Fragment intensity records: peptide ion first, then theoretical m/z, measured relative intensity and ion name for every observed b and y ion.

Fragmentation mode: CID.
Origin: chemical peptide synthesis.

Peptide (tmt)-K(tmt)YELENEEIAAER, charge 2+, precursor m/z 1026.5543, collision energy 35
375.199:30 y3
446.236:100 y4
559.320:549 y5
587.428:519 b1
618.355:150 b6^2
682.877:270 b7^2
688.362:360 y6
733.344:140 y12^2
747.398:999 b8^2
750.491:210 b2
803.940:609 b9^2
817.405:120 y7
839.459:619 b10^2
874.977:160 b11^2
879.534:639 b3
931.448:629 y8
939.498:320 b12^2
992.618:240 b4
1060.491:180 y9
1121.661:549 b5
1173.575:589 y10
1235.704:180 b6
1302.617:230 y11
1364.746:380 b7
1465.681:739 y12
1493.789:480 b8
1606.873:170 b9
1677.910:120 b10
1748.947:80 b11
1877.990:380 b12

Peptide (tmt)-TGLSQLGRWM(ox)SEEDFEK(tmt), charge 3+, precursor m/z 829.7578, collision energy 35
376.276:125 y1
521.814:125 b8^2
652.387:749 y3
716.414:125 b5
767.414:125 y4
796.409:125 b12^2
860.930:125 b13^2
886.520:999 b7
896.456:125 y5
918.443:749 b14^2
1025.499:250 y6
1056.499:125 b16^2

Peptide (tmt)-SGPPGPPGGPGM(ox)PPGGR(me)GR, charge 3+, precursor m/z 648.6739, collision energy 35
175.119:10 y1
230.143:140 y4^2
232.140:20 y2
258.654:20 y5^2
307.180:90 y6^2
317.202:170 b1
355.706:689 y7^2
374.224:280 b2
429.224:80 y8^2
457.735:20 y9^2
459.279:30 y4
471.276:90 b3
506.261:90 y10^2
516.300:170 y5
534.772:180 y11^2
563.283:30 y12^2
568.329:30 b4
611.809:70 y13^2
613.353:200 y6
625.351:999 b5
660.336:80 y14^2
688.846:60 y15^2
710.406:539 y7
722.403:110 b6
737.373:110 y16^2
785.899:190 y17^2
814.410:320 y18^2
819.456:20 b7
856.941:50 b17^2
857.441:150 y8
876.478:320 b8
885.451:110 b18^2
914.463:10 y9
933.499:579 b9
1011.515:20 y10
1068.537:10 y11
1087.573:120 b11
1222.611:10 y13
1234.609:160 b12